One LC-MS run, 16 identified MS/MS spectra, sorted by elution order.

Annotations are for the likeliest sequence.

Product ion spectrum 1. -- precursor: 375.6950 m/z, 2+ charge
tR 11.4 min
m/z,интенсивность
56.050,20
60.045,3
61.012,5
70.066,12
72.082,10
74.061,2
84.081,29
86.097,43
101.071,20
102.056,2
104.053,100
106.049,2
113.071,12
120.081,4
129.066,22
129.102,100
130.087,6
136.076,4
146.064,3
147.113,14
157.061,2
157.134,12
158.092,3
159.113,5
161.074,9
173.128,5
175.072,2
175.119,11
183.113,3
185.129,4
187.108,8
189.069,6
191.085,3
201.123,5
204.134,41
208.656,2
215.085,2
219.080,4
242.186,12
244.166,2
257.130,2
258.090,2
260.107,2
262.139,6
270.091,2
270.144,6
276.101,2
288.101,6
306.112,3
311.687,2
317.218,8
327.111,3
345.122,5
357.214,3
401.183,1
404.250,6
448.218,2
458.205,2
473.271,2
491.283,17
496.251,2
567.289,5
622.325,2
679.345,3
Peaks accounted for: y2 204.134; y3 317.218; y4 404.250; y5 491.283; y6 622.325; y7 679.345; b2 129.066; b3 260.107; y2-NH3 187.108; y5-H2O 473.271; a2 101.071; internal-SS-H2O 157.061; internal-GM-CO 161.074; internal-SL-CO 173.128; internal-SS 175.072; internal-SL-H2O 183.113; internal-GM 189.069; internal-MS-CO 191.085; internal-SL 201.123; internal-MS 219.080; internal-LK 242.186; internal-GMS-H2O 258.090; internal-GMS 276.101; internal-MSS-H2O 288.101; internal-MSS 306.112; Imm-S 60.045; Imm-K-NH3 84.081; Imm-L/I 86.097; Imm-M 104.053
Leading candidate: AGMSSLKG - near certain, 99%

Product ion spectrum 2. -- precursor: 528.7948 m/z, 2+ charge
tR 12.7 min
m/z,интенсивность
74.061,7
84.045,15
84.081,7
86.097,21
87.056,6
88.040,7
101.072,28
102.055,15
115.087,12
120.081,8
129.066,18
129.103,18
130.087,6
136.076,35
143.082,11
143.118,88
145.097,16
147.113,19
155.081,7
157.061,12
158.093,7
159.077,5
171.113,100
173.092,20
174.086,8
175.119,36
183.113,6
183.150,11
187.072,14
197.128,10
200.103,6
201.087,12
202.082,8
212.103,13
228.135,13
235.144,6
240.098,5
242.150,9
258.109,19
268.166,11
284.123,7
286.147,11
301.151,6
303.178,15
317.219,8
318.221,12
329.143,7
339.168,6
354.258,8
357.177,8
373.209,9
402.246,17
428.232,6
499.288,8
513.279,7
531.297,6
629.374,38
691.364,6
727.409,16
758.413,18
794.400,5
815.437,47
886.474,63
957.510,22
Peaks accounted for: y1 175.119; y2 303.178; y3 402.246; y5 629.374; y6 758.413; y7 815.437; y8 886.474; y9 957.510; b2 171.113; b3 242.150; y1-NH3 158.093; y4-NH3 513.279; a2 143.118; internal-AA-CO 115.087; internal-AG 129.066; internal-AA 143.082; internal-GE-CO 159.077; internal-GE 187.072; internal-AAG 200.103; internal-VQ 228.135; internal-AGE-H2O 240.098; internal-AGE 258.109; internal-AAGE 329.143; internal-EVQ-H2O 339.168; internal-EVQ 357.177; Imm-E-H2O 84.045; Imm-Q 101.072; Imm-E 102.055
Leading candidate: VAAGEVQVQR - near certain, 99%

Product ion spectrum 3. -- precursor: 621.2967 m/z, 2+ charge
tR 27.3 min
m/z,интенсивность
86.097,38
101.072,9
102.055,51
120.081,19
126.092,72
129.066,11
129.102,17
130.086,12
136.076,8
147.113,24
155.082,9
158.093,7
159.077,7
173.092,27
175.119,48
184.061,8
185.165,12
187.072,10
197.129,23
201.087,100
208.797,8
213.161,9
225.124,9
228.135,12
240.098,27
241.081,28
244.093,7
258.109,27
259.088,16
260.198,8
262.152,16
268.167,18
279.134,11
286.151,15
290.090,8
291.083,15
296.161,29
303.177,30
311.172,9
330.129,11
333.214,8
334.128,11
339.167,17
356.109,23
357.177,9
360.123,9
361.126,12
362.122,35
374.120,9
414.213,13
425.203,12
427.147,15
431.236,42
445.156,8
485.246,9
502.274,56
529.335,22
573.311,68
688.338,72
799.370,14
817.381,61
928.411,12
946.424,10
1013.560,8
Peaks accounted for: y1 175.119; y2 303.177; y3 431.236; y4 502.274; y5 573.311; y6 688.338; y7 817.381; y8 946.424; b2 225.124; b3 296.161; b4 425.203; y1-NH3 158.093; y2-NH3 286.151; y3-NH3 414.213; y4-NH3 485.246; y7-H2O 799.370; y8-H2O 928.411; b3-NH3 279.134; a2 197.129; a3 268.167; internal-DA-CO 159.077; internal-AE-CO 173.092; internal-DA 187.072; internal-AE 201.087; internal-DAA 258.109; internal-AEE 330.129; internal-EED-H2O 356.109; internal-EED 374.120; internal-AEED 445.156; Imm-L/I 86.097; Imm-Q 101.072; Imm-E 102.055
Leading candidate: [Gln->pyro-Glu]-QLAEEDAAQQR - near certain, 99%

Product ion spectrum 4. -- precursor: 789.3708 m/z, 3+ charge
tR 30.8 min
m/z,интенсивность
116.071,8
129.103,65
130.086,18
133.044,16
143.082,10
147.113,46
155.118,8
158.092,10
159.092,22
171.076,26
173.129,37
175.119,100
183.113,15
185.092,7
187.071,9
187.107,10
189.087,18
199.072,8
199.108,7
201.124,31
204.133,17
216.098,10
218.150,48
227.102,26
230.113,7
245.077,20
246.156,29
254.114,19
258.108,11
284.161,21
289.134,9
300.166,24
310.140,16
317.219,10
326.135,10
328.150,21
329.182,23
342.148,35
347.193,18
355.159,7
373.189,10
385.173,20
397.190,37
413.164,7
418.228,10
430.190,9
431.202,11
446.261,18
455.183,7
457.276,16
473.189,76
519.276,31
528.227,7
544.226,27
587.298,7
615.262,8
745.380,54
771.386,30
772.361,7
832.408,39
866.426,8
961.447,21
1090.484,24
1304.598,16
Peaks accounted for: y1 147.113; y2 218.150; y3 347.193; y4 418.228; y5 519.276; y7 745.380; y7(2+) 373.189; y8 832.408; y9 961.447; y10 1090.484; y12 1304.598; b2 201.124; y1-H2O 129.103; y1-NH3 130.086; y3-H2O 329.182; b2-H2O 183.113; b3-H2O 284.161; b6-NH3 615.262; a2 173.129; internal-DAA 258.108; internal-PET-H2O 310.140; internal-PET 328.150; internal-DVEE 473.189; internal-PETAE 528.227; Imm-C(cam) 133.044
Leading candidate: LSTSQDAAC[Carbamidomethyl]KDVEESPETAEAK - near certain, 99%

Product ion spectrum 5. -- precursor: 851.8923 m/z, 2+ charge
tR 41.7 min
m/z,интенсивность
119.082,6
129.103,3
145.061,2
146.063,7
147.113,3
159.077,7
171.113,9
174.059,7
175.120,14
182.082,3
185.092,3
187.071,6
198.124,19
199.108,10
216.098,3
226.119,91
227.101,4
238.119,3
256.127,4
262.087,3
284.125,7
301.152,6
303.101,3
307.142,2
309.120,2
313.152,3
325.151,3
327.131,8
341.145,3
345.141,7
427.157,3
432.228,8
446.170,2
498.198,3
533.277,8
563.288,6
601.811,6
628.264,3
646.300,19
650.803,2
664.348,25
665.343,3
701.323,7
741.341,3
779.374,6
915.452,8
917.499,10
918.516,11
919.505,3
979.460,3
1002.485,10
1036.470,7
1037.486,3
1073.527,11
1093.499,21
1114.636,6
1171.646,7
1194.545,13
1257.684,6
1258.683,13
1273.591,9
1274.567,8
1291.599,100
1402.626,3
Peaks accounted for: y1 175.120; y6 664.348; y7 779.374; y9 979.460; y10 1036.470; y11 1093.499; y12 1194.545; y13 1291.599; y13(2+) 646.300; b2 187.071; b3 284.125; y13-H2O 1273.591; y13-NH3 1274.567; y14-NH3 1402.626; y14-H2O(2+) 701.323; a2 159.077; a3 256.127; internal-GL 171.113; internal-PQ-CO 198.124; internal-PT 199.108; internal-TGG 216.098; internal-PQ 226.119; internal-PTGG 313.152; internal-TGGE 345.141
Leading candidate: DAPQPTGGEADSMTGLR - near certain, 99%

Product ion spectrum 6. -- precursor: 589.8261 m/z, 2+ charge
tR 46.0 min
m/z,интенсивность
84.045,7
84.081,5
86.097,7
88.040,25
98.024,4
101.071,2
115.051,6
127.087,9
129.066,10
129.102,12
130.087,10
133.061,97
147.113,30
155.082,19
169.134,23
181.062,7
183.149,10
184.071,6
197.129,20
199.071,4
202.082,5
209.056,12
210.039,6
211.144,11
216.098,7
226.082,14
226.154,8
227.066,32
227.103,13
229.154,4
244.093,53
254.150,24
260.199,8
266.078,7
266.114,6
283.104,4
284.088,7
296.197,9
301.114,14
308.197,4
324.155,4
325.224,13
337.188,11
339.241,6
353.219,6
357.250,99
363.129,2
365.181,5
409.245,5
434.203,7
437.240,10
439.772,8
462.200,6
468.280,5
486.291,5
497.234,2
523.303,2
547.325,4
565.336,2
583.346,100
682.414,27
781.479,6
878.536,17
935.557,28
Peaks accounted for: y1 147.113; y2 260.199; y3 357.250; y4 486.291; y5 583.346; y6 682.414; y7 781.479; y8 878.536; y8(2+) 439.772; y9 935.557; y9(2+) 468.280; b2 244.093; b3 301.114; b5 497.234; y1-H2O 129.102; y1-NH3 130.087; y3-H2O 339.241; y5-H2O 565.336; y10-H2O(2+) 523.303; b2-H2O 226.082; b2-NH3 227.066; b3-H2O 283.104; b3-NH3 284.088; a1 88.040; a2 216.098; internal-GP-CO 127.087; internal-GP 155.082; internal-PV-CO 169.134; internal-PL-CO 183.149; internal-PV 197.129; internal-PL 211.144; internal-PE 227.103; internal-GPV 254.150; internal-PVV 296.197; internal-PEP 324.155; internal-GPVV 353.219; internal-PEPL 437.240; Imm-E-H2O 84.045; Imm-K-NH3 84.081; Imm-L/I 86.097; Imm-Q 101.071
Leading candidate: DQGPVVPEPLK - near certain, 99%

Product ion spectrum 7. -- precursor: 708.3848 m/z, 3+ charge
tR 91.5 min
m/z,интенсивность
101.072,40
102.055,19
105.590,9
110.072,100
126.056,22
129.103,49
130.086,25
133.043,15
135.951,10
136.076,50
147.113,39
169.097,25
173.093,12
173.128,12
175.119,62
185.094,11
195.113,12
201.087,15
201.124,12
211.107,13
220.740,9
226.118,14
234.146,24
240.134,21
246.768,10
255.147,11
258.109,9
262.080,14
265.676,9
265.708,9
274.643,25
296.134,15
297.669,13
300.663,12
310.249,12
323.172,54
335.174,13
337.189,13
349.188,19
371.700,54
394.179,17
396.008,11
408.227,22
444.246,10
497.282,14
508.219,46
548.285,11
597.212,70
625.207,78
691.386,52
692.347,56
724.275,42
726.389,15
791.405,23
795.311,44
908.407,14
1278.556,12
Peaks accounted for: y1 175.119; y5 497.282; y6(2+) 297.669; y7 691.386; b2 226.118; b5 548.285; y2-NH3 255.147; a1 101.072
Leading candidate: QPQPPPPPPPVTAQPPPGAPR - very likely, 90%

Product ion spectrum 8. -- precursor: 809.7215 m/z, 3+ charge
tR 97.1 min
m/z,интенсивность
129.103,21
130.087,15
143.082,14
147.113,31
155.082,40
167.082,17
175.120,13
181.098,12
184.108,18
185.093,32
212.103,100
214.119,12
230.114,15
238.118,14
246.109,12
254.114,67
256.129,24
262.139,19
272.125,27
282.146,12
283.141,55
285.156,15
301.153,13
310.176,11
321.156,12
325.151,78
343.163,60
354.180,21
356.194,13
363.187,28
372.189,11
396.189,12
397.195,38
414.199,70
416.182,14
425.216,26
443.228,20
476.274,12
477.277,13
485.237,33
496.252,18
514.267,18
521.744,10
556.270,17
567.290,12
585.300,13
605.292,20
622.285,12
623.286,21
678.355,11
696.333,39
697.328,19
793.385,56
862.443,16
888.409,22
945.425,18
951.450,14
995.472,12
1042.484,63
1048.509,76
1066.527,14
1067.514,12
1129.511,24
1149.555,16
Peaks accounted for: y1 147.113; y7 605.292; y10 888.409; y11 945.425; y12 1042.484; y12(2+) 521.744; y13 1129.511; b2 185.093; b3 272.125; b4 343.163; b5 414.199; b6 485.237; b7 556.270; y1-H2O 129.103; y1-NH3 130.087; y4-H2O 372.189; y5-H2O 443.228; b2-H2O 167.082; b3-H2O 254.114; b4-H2O 325.151; b5-H2O 396.189; b9-H2O 696.333; internal-AA 143.082; internal-PG 155.082; internal-GPG 212.103; internal-AAA 214.119; internal-ASA 230.114; internal-ASP-H2O 238.118; internal-SAS 246.109; internal-ASP 256.129; internal-AAAA 285.156; internal-ASAA 301.153
Leading candidate: [Acetyl]-AASAAAASAAAAAAASASPGPGEGSAGGEK - very likely, 90%

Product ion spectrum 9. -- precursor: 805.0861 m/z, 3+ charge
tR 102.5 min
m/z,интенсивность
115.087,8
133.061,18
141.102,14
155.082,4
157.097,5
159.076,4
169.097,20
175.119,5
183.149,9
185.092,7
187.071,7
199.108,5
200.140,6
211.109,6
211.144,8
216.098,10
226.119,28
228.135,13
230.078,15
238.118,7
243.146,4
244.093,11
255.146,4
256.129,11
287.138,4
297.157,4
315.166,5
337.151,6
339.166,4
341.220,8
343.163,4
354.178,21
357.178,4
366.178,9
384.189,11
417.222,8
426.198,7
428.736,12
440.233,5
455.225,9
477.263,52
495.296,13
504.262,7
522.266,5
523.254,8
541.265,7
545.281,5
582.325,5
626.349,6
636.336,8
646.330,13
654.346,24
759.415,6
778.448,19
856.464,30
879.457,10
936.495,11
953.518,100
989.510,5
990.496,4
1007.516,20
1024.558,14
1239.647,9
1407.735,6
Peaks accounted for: y3 341.220; y5 495.296; y6 582.325; y8 778.448; b2 228.135; b3 315.166; b2-NH3 211.109; b3-H2O 297.157; a2 200.140
Leading candidate: NLSPTPASSSQGPSPQVPVSPGPPK - very likely, 90%
Likely co-fragmented peptide: LPSPTSAPQQPASQAPPLTQGQGR [z=3] - y1 175.119; b2 211.144; y4 417.222; y5 545.281; y6 646.330; b7 654.346; y7 759.415; y8 856.464; b9 879.457; y9 953.518; b10 1007.516; y10 1024.558; y12 1239.647; y14 1407.735

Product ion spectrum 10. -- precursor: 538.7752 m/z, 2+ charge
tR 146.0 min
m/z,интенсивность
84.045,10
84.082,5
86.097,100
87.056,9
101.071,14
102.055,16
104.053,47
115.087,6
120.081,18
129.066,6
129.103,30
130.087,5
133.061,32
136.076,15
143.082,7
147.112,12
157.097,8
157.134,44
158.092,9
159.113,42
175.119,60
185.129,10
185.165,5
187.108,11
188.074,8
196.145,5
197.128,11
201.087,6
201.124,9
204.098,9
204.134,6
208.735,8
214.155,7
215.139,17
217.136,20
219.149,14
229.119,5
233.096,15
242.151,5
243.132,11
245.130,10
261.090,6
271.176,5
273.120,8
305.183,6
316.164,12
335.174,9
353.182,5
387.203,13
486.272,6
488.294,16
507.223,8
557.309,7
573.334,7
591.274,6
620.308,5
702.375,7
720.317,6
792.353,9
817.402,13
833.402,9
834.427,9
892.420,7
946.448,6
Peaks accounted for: y1 147.112; y2 204.134; y3 335.174; y5 507.223; y6 620.308; y9 892.420; b2 185.129; y1-H2O 129.103; y1-NH3 130.087; y2-NH3 187.108; a2 157.134; internal-SGQ 273.120; Imm-Q-NH3 84.045; Imm-K-NH3 84.082; Imm-L/I 86.097; Imm-Q 101.071; Imm-M 104.053
Leading candidate: AISGQLGDMGK - near certain, 99%
Likely co-fragmented peptide: MEDEAVLDR [z=2] - y1 175.119; b2 261.090; y5 573.334; y6 702.375; y7 817.402; y8 946.448

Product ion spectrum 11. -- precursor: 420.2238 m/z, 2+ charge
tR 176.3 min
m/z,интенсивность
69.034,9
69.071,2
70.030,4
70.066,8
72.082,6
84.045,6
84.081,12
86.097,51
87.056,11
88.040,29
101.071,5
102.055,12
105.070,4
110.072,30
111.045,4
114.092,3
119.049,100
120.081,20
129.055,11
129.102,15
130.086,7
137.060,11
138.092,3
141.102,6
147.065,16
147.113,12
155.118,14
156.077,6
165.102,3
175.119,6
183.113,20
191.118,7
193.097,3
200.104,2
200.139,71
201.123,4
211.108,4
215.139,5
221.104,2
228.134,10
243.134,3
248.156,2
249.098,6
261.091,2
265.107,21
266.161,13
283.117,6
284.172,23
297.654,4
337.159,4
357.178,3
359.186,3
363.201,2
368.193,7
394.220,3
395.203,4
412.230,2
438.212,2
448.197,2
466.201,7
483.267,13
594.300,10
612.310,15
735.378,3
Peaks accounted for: y1 147.113; y2 284.172; y3 412.230; y4 483.267; y5 612.310; y6(2+) 363.201; b2 228.134; b3 357.178; y1-H2O 129.102; y1-NH3 130.086; y2-H2O 266.161; y3-H2O 394.220; y3-NH3 395.203; y5-H2O 594.300; y5-H2O(2+) 297.654; b2-NH3 211.108; a1 87.056; a2 200.139; internal-AQH 337.159; internal-EAQH 466.201; Imm-E-H2O 84.045; Imm-K-NH3 84.081; Imm-L/I 86.097; Imm-Q 101.071; Imm-E 102.055; Imm-H 110.072
Leading candidate: NLEAQHK - near certain, 99%

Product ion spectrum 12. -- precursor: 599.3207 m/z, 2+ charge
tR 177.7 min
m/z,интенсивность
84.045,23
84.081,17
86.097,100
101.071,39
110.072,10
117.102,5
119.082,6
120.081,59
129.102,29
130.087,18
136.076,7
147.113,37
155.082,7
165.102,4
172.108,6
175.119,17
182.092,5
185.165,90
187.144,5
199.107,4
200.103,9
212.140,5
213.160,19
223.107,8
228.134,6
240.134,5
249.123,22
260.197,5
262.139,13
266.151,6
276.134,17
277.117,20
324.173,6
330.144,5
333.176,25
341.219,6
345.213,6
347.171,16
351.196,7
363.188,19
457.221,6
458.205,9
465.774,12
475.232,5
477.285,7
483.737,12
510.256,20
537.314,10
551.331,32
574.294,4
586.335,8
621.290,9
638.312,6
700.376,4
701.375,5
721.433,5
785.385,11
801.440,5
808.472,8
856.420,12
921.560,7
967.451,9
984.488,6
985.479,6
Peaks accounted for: y1 147.113; y2 262.139; y3 363.188; y4 510.256; y5 638.312; y6 785.385; y7 856.420; y8 984.488; b2 213.160; b3 341.219; y1-H2O 129.102; y1-NH3 130.087; y5-NH3 621.290; y8-NH3 967.451; y8-H2O(2+) 483.737; a2 185.165; internal-QA-CO 172.108; internal-QA 200.103; internal-VQ 228.134; internal-FT 249.123; internal-FQ 276.134; internal-QAF 347.171; internal-QAFQ 475.232; Imm-Q-NH3 84.045; Imm-K-NH3 84.081; Imm-L/I 86.097; Imm-Q 101.071; Imm-F 120.081
Leading candidate: LVQAFQFTDK via the M+1 peak - very likely, 90%

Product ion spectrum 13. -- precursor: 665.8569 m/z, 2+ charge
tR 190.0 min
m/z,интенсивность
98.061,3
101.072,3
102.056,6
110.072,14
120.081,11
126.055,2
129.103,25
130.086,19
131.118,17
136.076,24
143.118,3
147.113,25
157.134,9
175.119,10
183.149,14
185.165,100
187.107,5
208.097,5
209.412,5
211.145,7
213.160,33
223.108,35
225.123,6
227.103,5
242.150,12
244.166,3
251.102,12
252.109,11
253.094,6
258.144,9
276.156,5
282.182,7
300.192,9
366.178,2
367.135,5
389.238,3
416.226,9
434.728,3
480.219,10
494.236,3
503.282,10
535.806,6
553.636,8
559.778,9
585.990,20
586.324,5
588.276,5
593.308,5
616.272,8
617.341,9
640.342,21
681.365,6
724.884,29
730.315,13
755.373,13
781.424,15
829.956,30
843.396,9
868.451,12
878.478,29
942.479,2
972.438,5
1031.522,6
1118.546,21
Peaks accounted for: y1 147.113; y2 276.156; y3 389.238; y4 503.282; y5 640.342; y6 755.373; y7 868.451; y7(2+) 434.728; y8 1031.522; y9 1118.546; y9(2+) 559.778; b2 213.160; b3 300.192; y1-H2O 129.103; y1-NH3 130.086; y2-H2O 258.144; b3-H2O 282.182; a2 185.165; internal-VS 187.107; internal-SY-CO 223.108; internal-SY 251.102; internal-HN 252.109; internal-DH 253.094; internal-LDH 366.178; internal-DHN 367.135; internal-LDHN 480.219; internal-HNLE 494.236; Imm-E 102.056; Imm-H 110.072; Imm-Y 136.076
Leading candidate: LVSYLDHNLEK - near certain, 99%

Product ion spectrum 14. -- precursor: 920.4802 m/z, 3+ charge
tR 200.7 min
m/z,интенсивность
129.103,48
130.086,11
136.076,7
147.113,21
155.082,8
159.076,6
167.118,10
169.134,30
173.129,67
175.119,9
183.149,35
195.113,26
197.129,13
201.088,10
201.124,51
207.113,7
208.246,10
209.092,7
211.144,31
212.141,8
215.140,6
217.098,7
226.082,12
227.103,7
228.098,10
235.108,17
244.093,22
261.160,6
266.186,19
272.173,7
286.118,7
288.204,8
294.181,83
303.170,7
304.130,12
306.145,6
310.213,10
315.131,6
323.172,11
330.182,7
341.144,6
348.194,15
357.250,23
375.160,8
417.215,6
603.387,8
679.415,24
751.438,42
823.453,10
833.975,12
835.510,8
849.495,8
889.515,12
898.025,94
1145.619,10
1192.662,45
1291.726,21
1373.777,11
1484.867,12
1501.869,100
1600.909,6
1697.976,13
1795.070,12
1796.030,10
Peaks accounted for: y1 147.113; y3 357.250; y6 679.415; y7 835.510; y10 1192.662; y11 1291.726; y13 1501.869; y13(2+) 751.438; y15 1697.976; y15(2+) 849.495; y16(2+) 898.025; b2 201.124; b3 348.194; y1-H2O 129.103; y1-NH3 130.086; y16-NH3(2+) 889.515; b3-H2O 330.182; b4-H2O 417.215; a2 173.129; internal-SA 159.076; internal-PP-CO 167.118; internal-PV-CO 169.134; internal-PL-CO 183.149; internal-PP 195.113; internal-PV 197.129; internal-AE 201.088; internal-FS-CO 207.113; internal-EP-H2O 209.092; internal-PL 211.144; internal-FS-H2O 217.098; internal-EN-H2O 226.082; internal-EP 227.103; internal-FS 235.108; internal-EN 244.093; internal-LF 261.160; internal-PPV 294.181; internal-VPL 310.213; internal-AEN 315.131; internal-PPQ 323.172; internal-NEP 341.144; internal-PPVPLV 603.387
Leading candidate: SLFSSAENEPPVPLVGNWRPPQPIK - near certain, 99%

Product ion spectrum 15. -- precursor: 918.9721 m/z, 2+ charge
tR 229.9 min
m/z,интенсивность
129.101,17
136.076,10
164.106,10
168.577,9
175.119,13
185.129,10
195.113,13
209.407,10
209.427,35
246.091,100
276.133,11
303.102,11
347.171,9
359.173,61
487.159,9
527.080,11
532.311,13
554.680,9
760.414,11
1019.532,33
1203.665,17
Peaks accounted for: y5 532.311; y7 760.414; y10 1019.532; y12 1203.665; b2 246.091; b3 359.173; y1-H2O 129.101; internal-AI 185.129; internal-FQ 276.133; internal-FQA 347.171
Leading candidate: MNLFQAITSALDNSLAK - very likely, 90%

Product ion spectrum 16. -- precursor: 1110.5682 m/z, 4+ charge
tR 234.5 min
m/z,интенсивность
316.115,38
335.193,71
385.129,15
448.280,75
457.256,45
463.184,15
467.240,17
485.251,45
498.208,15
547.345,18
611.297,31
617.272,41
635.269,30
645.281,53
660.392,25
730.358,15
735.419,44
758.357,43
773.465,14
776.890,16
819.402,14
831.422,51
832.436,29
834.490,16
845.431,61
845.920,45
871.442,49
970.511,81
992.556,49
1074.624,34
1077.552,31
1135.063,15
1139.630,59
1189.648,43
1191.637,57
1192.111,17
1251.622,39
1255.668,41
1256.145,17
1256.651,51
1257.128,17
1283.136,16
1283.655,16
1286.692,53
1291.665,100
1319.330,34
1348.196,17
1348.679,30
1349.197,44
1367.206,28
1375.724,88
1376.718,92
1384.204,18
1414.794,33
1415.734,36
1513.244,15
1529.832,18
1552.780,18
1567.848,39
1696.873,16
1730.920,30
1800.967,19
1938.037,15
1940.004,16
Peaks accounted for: y3 335.193; y4 448.280; y5 547.345; y7 735.419; y8 834.490; y10 992.556; y11 1139.630; y12 1286.692; y13 1414.794; y14 1529.832; y17 1800.967; y18 1938.037; y24(2+) 1291.665; y26(2+) 1375.724; b4 485.251; b5 645.281; b6 758.357; b7 871.442; b8 970.511; b11 1255.668; b12 1415.734; b13 1552.780; b13(2+) 776.890; b14(2+) 845.431; b22(2+) 1251.622; b27(2+) 1513.244; y26-NH3(2+) 1367.206; b4-H2O 467.240; a4 457.256; internal-SHC[Carbamidomethyl] 385.129
Leading candidate: FLSHC[Carbamidomethyl]LLVTLAC[Carbamidomethyl]HHPAEFTPAVHASLDKFFSAVSTVLTSK - near certain, 99%

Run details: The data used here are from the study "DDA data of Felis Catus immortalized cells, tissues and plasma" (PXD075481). The sample comes from Felis catus. Tissue homogenized in 8 M urea, reduced (TCEP), alkylated (iodoacetamide), trypsin digested, C18 cleaned; nanoLC DDA on Q Exactive HF, mostly 4 h gradients, three replicate runs per tissue. Recorded for this sample: material: brain tissue; health: healthy. Peptides were generated by digestion with trypsin. Instrument: Q Exactive HF; fragmentation: HCD.